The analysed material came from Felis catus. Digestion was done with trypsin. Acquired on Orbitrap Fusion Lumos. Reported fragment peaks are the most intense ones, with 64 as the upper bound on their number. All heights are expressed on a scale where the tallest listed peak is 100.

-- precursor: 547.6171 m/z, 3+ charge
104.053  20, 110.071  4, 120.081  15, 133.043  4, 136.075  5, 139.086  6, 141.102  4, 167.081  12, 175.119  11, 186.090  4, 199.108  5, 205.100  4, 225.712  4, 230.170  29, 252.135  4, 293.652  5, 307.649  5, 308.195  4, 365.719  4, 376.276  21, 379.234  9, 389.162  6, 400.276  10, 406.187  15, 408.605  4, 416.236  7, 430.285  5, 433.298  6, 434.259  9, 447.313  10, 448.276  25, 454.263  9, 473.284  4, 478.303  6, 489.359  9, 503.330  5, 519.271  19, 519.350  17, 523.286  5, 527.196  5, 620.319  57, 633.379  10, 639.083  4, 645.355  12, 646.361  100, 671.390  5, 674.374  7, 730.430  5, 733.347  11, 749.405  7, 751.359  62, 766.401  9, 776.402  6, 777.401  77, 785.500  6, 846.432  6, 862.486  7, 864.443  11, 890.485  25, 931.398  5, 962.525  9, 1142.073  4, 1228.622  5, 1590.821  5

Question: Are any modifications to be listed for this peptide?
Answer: Yes, list a TMT 6/10/11-plex tag on the N-terminus and carbamidomethylation on C10.

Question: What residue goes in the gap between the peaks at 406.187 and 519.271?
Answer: The observed gap, 113.084, agrees with the residue mass of leucine or isoleucine (L/I), 113.084.

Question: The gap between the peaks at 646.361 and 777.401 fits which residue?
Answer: The gap amounts to 131.040; the matching residue is methionine (M) at residue mass 131.040.

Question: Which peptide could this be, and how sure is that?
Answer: (tmt)-TVTDMLMTIC(cam)AR
Certainty: 0.99

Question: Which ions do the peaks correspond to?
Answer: 175.119 [y1], 406.187 [y3], 519.271 [y4], 620.319 [y5], 751.359 [y6], 864.443 [y7], 430.285 [b2], 646.361 [b4], 777.401 [b5], 890.485 [b6], 389.162 [y3-NH3], 733.347 [y6-H2O], 846.432 [y7-H2O], 749.405 [a5], 862.486 [a6], 104.053 [Imm-M], 133.043 [Imm-C(cam)], 230.170 [tag ion]

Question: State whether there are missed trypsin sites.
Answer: There are none.